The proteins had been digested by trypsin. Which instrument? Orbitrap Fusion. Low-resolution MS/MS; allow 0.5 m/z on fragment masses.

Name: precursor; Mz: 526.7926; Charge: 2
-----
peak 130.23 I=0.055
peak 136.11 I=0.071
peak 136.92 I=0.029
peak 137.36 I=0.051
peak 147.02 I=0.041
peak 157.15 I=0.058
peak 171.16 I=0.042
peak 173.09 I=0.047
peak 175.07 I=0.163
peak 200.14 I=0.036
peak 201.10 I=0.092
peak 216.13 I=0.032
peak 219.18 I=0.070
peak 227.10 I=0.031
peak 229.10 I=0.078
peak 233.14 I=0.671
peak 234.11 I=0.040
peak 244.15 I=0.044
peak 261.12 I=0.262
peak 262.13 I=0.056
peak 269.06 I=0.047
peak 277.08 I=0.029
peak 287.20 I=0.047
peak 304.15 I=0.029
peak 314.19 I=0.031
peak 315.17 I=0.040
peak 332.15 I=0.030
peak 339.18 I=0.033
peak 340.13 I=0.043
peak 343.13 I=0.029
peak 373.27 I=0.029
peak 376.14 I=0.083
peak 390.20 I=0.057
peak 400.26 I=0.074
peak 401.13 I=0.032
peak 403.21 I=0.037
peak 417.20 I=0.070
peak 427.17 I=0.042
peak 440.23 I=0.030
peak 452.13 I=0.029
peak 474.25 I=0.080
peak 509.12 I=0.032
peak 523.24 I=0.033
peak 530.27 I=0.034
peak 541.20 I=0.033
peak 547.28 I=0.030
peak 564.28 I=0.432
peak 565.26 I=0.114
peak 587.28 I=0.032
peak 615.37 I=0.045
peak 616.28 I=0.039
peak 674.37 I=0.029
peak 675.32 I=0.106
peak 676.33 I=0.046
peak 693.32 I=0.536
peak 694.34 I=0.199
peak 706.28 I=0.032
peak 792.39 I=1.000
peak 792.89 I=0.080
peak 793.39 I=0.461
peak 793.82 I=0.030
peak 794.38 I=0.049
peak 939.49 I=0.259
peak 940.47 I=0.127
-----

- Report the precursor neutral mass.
  1051.571 Da, i.e. (m/z − 1.00728) × 2.

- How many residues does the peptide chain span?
  Residue count: 8.

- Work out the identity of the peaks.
  157.15 is y1-18; 175.07 is y1; 233.14 is a2; 261.12 is b2; 304.15 is y2; 332.15 is a3; 400.26 is y3-17; 417.20 is y3; 547.28 is y4-17; 564.28 is y4; 565.26 is y4 iso1; 675.32 is y5-18; 693.32 is y5; 694.34 is y5 iso1; 792.39 is y6; 939.49 is y7; 940.47 is y7 iso1

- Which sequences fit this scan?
  1. LFVEFLER	99%

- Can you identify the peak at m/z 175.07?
  Peak at m/z 175.07, assigned y1: the last residue (R), charge 1+.

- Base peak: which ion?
  The signal at m/z 792.39 is annotated y6: the last 6 residues (VEFLER), charge 1+.